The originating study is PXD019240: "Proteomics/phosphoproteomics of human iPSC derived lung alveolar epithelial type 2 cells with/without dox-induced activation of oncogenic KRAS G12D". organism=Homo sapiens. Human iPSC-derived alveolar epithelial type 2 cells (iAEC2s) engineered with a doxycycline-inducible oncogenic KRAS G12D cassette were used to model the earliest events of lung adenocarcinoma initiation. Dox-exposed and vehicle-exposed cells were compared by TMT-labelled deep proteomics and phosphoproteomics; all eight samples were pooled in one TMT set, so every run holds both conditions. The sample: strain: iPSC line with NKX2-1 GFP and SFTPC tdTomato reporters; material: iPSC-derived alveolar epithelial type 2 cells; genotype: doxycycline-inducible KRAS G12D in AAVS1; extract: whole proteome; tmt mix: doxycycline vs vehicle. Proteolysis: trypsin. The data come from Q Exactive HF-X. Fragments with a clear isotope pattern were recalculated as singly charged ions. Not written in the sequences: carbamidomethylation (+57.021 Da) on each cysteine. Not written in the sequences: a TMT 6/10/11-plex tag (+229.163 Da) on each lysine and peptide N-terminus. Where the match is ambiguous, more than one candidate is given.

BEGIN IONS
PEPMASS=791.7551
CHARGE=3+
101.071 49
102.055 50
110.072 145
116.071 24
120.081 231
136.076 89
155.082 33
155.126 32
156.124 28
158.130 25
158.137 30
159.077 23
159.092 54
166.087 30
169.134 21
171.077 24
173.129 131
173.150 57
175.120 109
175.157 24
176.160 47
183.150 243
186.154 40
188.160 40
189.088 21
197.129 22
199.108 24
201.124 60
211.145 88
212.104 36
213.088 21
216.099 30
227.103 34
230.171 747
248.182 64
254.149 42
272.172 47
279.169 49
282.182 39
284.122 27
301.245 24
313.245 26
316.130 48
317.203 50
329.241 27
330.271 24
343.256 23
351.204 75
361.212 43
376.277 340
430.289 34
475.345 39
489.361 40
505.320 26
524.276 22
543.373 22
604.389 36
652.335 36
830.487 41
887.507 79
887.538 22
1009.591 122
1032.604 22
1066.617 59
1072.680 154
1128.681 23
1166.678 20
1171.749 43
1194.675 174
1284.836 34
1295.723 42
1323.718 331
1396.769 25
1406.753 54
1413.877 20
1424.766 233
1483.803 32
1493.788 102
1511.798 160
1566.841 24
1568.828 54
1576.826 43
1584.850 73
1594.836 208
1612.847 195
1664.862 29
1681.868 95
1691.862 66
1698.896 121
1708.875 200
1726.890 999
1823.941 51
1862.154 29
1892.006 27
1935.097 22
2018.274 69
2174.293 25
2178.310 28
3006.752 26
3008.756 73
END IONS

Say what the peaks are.
- 1726.890: b11
- 230.171: whole tag
- 1323.718: b7
- 183.150: PI-CO internal
- 1424.766: b8
- 120.081: Imm-F
- 1594.836: b10-H2O
- 1708.875: b11-H2O
- 1612.847: b10
- 1194.675: b6
- 1511.798: b9
- 173.129: SI-CO internal
- 1009.591: b4
- 1698.896: a11
- 1493.788: b9-H2O
- 136.076: Imm-Y
- 211.145: PI internal
- 1584.850: a10
- 201.124: SI internal
- 1066.617: b5
- 1406.753: b8-H2O
- 1823.941: b12
- 102.055: Imm-E
- 279.169: y2
- 101.071: Imm-Q
- 361.212: b1
- 1295.723: a7
- 282.182: PIA internal
- 212.104: NP internal
- 652.335: b3
- 1483.803: a9
- 216.099: TN internal
- 166.087: y1
- 1396.769: a8
- 171.077: TS-H2O internal
- 159.077: AS internal
- 524.276: b2
- 189.088: TS internal
- 1166.678: a6

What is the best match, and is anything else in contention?
- MYQKGQETSTNPIASIF (secure, 99%)